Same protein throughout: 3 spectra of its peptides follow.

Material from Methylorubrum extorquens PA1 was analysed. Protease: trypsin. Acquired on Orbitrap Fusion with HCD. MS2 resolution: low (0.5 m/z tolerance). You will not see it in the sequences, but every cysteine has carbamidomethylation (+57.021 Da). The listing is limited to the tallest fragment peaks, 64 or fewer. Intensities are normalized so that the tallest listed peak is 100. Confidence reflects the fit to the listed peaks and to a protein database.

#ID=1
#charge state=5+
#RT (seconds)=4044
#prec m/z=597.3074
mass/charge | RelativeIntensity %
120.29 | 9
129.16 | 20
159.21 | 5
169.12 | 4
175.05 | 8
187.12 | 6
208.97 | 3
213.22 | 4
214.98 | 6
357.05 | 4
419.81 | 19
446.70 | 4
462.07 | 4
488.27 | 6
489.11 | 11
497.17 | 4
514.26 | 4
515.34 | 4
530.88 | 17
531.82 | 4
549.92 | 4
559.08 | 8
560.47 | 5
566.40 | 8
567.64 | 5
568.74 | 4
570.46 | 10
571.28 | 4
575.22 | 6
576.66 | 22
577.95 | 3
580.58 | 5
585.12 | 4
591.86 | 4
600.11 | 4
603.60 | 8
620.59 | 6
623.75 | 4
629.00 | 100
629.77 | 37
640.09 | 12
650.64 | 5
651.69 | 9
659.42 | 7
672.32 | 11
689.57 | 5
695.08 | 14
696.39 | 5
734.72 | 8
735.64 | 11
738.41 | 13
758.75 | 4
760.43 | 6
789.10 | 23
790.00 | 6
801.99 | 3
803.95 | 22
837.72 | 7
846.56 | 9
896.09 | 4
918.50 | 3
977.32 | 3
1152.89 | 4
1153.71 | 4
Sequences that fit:
1. DAIKFPDMIHAFKPDPVTNRQEAWR (0.99)
Ions assigned: 120.29 -> F immonium, 169.12 -> b2-H2O, 175.05 -> y1, 187.12 -> b2, 530.88 -> y8(2+), 575.22 -> b5, 629.00 -> y10(2+), 651.69 -> y16(3+), 672.32 -> b6, 734.72 -> y12(2+), 918.50 -> b8

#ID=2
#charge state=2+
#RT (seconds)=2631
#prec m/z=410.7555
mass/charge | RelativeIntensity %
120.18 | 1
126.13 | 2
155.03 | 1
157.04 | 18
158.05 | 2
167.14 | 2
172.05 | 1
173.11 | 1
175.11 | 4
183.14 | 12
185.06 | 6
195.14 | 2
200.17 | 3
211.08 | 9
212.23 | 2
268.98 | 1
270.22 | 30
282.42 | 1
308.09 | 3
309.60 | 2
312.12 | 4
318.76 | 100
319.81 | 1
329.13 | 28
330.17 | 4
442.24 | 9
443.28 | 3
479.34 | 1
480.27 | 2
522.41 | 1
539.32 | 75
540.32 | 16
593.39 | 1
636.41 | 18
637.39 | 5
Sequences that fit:
1. ALPPLPGR (0.99)
Ions assigned: 157.04 -> y1-H2O or a2, 175.11 -> y1, 185.06 -> b2, 270.22 -> y5(2+), 312.12 -> y3-NH3, 318.76 -> y6(2+), 329.13 -> y3, 442.24 -> y4, 443.28 -> y4 13C, 539.32 -> y5, 540.32 -> y5 13C, 636.41 -> y6, 637.39 -> y6 13C

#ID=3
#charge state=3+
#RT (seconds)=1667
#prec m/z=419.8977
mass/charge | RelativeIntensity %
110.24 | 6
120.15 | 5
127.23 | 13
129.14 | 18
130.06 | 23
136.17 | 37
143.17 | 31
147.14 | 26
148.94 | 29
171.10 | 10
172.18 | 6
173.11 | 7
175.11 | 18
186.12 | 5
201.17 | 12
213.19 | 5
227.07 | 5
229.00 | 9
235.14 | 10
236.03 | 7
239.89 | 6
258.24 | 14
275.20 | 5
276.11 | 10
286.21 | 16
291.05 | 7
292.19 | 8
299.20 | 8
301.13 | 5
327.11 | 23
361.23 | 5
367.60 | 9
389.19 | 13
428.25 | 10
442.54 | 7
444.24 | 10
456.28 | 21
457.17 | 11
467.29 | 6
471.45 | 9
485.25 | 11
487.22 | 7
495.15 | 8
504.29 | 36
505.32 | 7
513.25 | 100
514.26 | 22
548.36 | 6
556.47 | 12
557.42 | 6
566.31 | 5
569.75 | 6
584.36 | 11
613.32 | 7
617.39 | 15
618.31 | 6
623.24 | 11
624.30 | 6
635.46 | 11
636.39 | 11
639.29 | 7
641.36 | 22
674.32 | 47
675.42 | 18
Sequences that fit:
1. RVAEGAGIDLEK (0.99)
Ions assigned: 129.14 -> a1 or y1-H2O, 130.06 -> y1-NH3, 147.14 -> y1, 276.11 -> y2, 299.20 -> a3, 389.19 -> y3, 428.25 -> a4, 456.28 -> b4, 485.25 -> a5, 487.22 -> y4-NH3, 504.29 -> y4, 505.32 -> y4 13C, 513.25 -> b5, 514.26 -> b5 13C, 556.47 -> b11(2+), 566.31 -> b6-H2O, 584.36 -> b6, 617.39 -> y5, 618.31 -> y5 13C, 641.36 -> b7, 674.32 -> y6, 675.42 -> y6 13C

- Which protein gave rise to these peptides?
  Catalase (katA, A0A1S1NVM4).

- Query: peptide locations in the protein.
  DAIKFPDMIHAFKPDPVTNRQEAWR (143-167), RVAEGAGIDLEK (484-495), ALPPLPGR (498-505).

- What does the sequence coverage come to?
  The peptides cover 45 of the 530 residues, i.e. 8%.